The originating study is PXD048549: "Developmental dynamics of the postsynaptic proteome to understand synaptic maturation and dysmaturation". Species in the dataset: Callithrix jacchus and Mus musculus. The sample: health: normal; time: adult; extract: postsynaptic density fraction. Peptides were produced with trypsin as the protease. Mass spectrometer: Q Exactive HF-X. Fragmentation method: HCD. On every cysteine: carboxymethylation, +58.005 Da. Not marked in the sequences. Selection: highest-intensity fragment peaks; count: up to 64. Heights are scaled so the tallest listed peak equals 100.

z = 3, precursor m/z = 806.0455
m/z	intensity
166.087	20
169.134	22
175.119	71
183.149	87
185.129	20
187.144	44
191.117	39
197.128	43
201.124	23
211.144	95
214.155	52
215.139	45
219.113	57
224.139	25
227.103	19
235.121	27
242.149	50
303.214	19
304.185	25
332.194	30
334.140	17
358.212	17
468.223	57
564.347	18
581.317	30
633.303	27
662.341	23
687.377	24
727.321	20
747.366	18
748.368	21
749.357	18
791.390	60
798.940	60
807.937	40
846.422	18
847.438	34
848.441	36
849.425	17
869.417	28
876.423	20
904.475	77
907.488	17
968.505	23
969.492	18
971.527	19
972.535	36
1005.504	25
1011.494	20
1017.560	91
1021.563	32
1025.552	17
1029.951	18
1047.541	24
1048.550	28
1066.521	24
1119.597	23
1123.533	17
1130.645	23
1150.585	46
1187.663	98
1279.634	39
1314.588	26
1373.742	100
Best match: PLFPHVLCHNCAVEFNFGQK
Certainty: 0.25
Other possibilities: anything else (prob. 0.75)
Observed mass: 2415.115 Da
Assignments: a2 (183.149) | b2 (211.144) | y3 (332.194) | b3 (358.212) | y7 (869.417) | y17++ (1029.951) | y11 (1314.588)